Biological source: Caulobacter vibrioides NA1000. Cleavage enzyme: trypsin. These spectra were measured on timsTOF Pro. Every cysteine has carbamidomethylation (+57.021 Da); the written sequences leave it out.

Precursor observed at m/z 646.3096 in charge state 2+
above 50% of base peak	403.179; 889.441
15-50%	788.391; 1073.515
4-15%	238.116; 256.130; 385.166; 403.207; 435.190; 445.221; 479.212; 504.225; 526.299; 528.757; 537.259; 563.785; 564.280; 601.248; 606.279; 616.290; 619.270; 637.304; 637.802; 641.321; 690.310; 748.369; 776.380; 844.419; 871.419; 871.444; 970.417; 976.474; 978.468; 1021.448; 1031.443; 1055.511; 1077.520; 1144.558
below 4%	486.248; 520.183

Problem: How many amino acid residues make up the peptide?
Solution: Number of residues: 13.

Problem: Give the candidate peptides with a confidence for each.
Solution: KAAPASDFTPSAE, very strong

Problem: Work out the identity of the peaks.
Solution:
b9: 889.441
y4: 403.179
b11: 1073.515
b8: 788.391
b9-H2O: 871.419
y10: 1021.448
b12-NH3 2+: 564.280
b9 2+: 445.221
b12: 1144.558
y5: 504.225
b11-H2O: 1055.511
precursor-NH3 2+: 637.802
b7: 641.321
b11 2+: 537.259
b6: 526.299
y4-H2O: 385.166
b11-NH3 2+: 528.757
b12-H2O 2+: 563.785
precursor-H2O 2+: 637.304
internal-PASDFT: 619.270

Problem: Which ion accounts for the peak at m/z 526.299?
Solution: m/z: 526.299 | Ion: b6 | Description: the first 6 residues (KAAPAS), charge 1+

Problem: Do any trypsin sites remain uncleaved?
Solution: It contains 1, located after K1.